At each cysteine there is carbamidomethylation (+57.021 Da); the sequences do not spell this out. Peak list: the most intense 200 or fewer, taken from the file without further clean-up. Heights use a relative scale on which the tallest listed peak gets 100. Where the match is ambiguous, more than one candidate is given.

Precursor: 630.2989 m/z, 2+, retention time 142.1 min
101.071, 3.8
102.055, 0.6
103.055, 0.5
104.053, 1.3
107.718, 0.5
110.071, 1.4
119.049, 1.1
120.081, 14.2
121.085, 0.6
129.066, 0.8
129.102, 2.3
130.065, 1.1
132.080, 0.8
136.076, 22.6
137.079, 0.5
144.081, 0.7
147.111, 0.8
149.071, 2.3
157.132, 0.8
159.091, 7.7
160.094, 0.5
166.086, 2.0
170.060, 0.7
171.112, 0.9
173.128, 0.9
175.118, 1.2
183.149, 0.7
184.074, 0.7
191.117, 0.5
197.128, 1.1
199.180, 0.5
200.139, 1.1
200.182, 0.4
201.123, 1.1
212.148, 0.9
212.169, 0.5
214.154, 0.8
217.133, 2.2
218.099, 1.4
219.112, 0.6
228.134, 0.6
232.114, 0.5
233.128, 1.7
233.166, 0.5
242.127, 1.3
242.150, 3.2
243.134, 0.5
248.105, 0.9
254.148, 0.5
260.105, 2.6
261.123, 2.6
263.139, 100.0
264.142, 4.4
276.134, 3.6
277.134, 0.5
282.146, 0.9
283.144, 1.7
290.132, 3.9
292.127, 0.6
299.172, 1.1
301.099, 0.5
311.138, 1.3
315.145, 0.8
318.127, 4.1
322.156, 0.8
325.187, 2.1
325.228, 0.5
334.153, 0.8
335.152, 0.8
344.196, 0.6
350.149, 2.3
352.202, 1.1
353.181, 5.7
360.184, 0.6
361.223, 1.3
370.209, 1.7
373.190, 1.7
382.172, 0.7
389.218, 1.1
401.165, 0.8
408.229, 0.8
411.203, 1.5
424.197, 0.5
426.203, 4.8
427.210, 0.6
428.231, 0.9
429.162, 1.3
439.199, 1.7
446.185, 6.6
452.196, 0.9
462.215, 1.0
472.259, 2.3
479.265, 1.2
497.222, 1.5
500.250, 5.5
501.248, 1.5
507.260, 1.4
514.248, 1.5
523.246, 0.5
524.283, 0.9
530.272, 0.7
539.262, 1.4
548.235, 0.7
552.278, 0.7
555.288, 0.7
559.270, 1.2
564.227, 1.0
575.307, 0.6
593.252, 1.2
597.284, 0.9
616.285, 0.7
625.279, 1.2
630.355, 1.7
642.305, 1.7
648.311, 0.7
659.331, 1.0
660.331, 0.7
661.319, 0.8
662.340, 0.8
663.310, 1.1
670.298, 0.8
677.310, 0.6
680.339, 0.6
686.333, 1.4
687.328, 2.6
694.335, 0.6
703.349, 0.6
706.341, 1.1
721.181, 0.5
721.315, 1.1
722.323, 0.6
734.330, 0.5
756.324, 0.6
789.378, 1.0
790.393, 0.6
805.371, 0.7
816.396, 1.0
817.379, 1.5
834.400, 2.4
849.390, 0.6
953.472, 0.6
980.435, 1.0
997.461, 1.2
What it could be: {"WMQLGAFYPF": 0.99}
Formula: C64H82N12O13S
Intensity explained: 68%
Observed mass: 1258.583 Da
Specificity: one end was not made by the enzyme
Residues the ladder does not order: W1-M2
Ions assigned: 263.139 y2, 136.076 imm(Y), 120.081 imm(F), 159.091 imm(W), 446.185 b3, 426.203 y3, 264.142 y2 M+1, 318.127 b2, 290.132 a2, 101.071 imm(Q), 276.134 internal GAF, 242.150 internal QL, 687.328 b6, 260.105 internal MQ, 261.123 internal YP, 834.400 b7, 166.086 y1, 370.209 internal QLGA, 233.128 internal YP-CO, 373.190 internal MQL, 439.199 internal GAFY, 283.144 internal FY-CO, 104.053 imm(M), 311.138 internal FY, 429.162 b3-NH3, 559.270 b4, 997.461 b8, 389.218 internal LGAF, 299.172 internal QLG, 659.331 a6, 980.435 b8-NH3, 171.112 internal LG, 129.066 internal GA, 214.154 internal QL-CO, 670.298 b6-NH3, 616.285 b5, 660.331 a6 M+1, 219.112 internal AF, 121.085 imm(F) M+1, 427.210 y3 M+1, 277.134 internal GAF M+1, 191.117 internal AF-CO, 137.079 imm(Y) M+1, 232.114 internal MQ-CO, 160.094 imm(W) M+1

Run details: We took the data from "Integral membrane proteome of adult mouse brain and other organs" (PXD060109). This sample is of Mus musculus origin. Experimental condition: genotype: wild type; material: intestine; extract: integral membrane fraction (carbonate-extracted); time: adult. The sample was digested using trypsin.